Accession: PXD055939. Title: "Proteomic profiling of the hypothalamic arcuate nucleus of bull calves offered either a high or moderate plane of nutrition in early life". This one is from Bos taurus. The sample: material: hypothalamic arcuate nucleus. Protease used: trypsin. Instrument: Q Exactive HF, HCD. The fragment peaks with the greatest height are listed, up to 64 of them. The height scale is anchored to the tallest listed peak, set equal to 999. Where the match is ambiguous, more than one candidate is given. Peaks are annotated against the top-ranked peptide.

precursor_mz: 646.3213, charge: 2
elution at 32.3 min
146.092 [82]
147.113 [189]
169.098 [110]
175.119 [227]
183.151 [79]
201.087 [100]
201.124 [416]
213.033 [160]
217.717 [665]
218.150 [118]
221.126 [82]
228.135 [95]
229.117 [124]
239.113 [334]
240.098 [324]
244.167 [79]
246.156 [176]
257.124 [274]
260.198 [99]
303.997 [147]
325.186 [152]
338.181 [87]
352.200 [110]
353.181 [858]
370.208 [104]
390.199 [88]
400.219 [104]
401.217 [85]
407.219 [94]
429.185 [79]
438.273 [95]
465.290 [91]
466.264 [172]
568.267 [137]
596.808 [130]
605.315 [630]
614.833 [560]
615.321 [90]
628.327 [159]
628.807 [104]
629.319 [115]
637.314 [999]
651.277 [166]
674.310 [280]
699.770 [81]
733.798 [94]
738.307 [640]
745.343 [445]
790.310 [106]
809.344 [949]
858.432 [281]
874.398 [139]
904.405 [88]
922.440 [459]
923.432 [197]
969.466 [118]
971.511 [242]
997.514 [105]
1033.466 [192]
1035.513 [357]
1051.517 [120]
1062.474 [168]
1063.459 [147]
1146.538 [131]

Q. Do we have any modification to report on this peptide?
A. Yes, the peptide carries oxidation on M7.

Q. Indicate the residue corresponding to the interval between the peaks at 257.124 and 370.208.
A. Delta = 113.084; match: leucine or isoleucine (L/I) (residue mass 113.084).

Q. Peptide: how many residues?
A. Number of residues: 11.

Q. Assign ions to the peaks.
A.
ion	m/z
y1	175.119
y2	246.156
y5	651.277
y6	738.307
y7	809.344
y9	1035.513
b2	257.124
b3	370.208
y6-CH4SO	674.310
y7-CH4SO	745.343
y8-CH4SO	858.432
y9-CH4SO	971.511
y10-NH3	1146.538
b2-H2O	239.113
b2-NH3	240.098
b3-H2O	352.200
b3-NH3	353.181
b4-NH3	466.264
prec-H2O^2	637.314
int. EA	201.087

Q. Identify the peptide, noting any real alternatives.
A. QQLLASM(ox)EEAR
ID confidence: 0.99
Other contenders: -

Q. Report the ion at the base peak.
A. It is prec-H2O^2 at m/z 637.314: the whole peptide after loss of water.

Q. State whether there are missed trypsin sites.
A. No site was missed.

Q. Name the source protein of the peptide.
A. Plectin (PLEC, A0A3Q1MRS3), residues 2713 to 2723.

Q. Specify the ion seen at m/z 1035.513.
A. The m/z 1035.513 peak is y9, meaning the last 9 residues (LLASMEEAR), charge 1+.